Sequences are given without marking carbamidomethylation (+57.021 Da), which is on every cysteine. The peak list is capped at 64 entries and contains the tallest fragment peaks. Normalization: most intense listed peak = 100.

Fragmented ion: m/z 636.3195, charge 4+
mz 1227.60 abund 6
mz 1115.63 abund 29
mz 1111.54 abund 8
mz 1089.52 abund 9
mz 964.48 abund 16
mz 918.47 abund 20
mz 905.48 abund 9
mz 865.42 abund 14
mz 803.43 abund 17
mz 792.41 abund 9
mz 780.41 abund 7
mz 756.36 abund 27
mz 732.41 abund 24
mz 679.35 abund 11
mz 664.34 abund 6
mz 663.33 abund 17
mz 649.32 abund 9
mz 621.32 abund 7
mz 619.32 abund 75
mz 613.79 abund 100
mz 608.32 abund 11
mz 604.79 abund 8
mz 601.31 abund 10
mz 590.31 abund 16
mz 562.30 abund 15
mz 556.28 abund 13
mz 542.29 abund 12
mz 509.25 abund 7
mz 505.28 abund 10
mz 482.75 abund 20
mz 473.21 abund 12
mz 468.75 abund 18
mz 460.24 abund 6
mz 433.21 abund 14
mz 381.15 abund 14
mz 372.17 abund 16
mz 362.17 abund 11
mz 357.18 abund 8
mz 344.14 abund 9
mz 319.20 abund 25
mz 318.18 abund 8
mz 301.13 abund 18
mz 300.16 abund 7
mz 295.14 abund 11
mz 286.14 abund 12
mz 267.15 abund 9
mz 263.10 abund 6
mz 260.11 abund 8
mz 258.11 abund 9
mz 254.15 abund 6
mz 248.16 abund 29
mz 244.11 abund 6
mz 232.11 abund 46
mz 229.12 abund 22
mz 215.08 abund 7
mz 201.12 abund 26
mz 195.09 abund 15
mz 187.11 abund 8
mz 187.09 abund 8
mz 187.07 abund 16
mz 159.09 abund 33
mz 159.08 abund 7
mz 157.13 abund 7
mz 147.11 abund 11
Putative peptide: HGADKVAGEVFDVADLDAIGGWATK
Estimated probability: 99%
Chemical formula: C113H172N30O37 | Matched intensity: 74% | Bonds covered: 20 of 24 | Source protein: Oxidoreductase DltE (MMYC01_208443, A0A175VZB4) | Location: 49-73 | Order not fixed by the main ion series: H1-G2, A3-D4, G8-E9, A14-D15
Annotated peaks:
* 147.11 = y1 +K
* 248.16 = y2 +T
* 319.20 = y3 +A
* 505.28 = y4 +W
* 562.30 = y5 +G
* 619.32 = y6 +G
* 732.41 = y7 +I
* 803.43 = y8 +A
* 918.47 = y9 +D
* 195.09 = b2 +HG
* 381.15 = b4 +AD
* 509.25 = b5 +K
* 608.32 = b6 +V
* 679.35 = b7 +A
* 865.42 = b9 +GE
* 433.21 = b9(2+)
* 964.48 = b10 +V
* 482.75 = b10(2+)
* 1111.54 = b11 +F
* 556.28 = b11(2+)
* 613.79 = b12(2+) +D
* 663.33 = b13(2+) +V
* 756.36 = b15(2+) +AD
* 601.31 = y6-H2O
* 590.31 = b6-H2O
* 604.79 = b12-H2O(2+)
* 159.08 = int(AD-CO)
* 187.07 = int(AD)
* 201.12 = int(EV-CO)
* 229.12 = int(EV)
* 244.11 = int(GW)
* 258.11 = int(AGE)
* 263.10 = int(FD)
* 286.14 = int(GEV)
* 300.16 = int(ADL)
* 301.13 = int(GGW)
* 344.14 = int(DLD)
* 357.18 = int(VAGE)
* 362.17 = int(VFD)
* 372.17 = int(GGWA)
* 159.09 = imm(W)

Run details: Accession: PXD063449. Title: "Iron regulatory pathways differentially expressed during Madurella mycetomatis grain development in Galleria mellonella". In terms of species, the sample is from Madurella mycetomatis. Sample conditions: strain: MM55; material: mycelia; treatment: iron limitation; time: 7 days; medium: iron-deplete yeast nitrogen base with glucose and glutamine, pH 6.5; extract: SDS lysate, FASP tryptic digest. The enzyme used for digestion was trypsin. MS instrument: Q Exactive | fragmentation: HCD.